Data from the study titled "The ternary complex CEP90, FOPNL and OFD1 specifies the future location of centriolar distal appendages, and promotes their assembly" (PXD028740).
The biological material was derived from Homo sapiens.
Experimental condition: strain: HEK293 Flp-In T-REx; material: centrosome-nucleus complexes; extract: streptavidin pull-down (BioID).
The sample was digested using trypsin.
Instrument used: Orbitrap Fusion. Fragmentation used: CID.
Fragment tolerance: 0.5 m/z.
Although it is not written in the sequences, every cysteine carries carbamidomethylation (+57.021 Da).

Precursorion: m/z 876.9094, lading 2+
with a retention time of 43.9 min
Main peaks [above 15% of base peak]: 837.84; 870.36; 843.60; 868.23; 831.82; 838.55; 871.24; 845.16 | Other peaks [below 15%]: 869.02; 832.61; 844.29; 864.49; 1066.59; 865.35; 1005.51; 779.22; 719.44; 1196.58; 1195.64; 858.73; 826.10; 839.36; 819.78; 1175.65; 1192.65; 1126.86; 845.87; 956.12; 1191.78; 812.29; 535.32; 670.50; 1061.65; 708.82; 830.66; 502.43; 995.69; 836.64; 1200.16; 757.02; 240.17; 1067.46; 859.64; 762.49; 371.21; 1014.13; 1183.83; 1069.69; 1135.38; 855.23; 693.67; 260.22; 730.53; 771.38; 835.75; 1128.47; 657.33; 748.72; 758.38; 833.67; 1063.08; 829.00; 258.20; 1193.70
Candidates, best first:
#1 EKNWEAM[Oxidation]EALASTEK: confident
Modified residues: oxidation on M7; Monoisotopic mass: 1751.8036 Da; Mass error: +0.4 ppm; Share of listed intensity explained: 12%; Backbone bonds with an ion: 5 of 14; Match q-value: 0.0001; Protein match: Kinectin (KTN1, Q86UP2); Location: 1034-1048; Species: Homo sapiens; Measured neutral mass: 1751.804 Da; Order not shown by the fragments: E1-W4, M7-E8, A9-L10, A11-K15
Ion assignments: {"b2-18": 240.17, "y5": 535.32, "y7": 719.44, "b6": 758.38, "parent-18^2+": 868.23, "y10": 1066.59, "y10 isotope": 1067.46, "y11": 1195.64}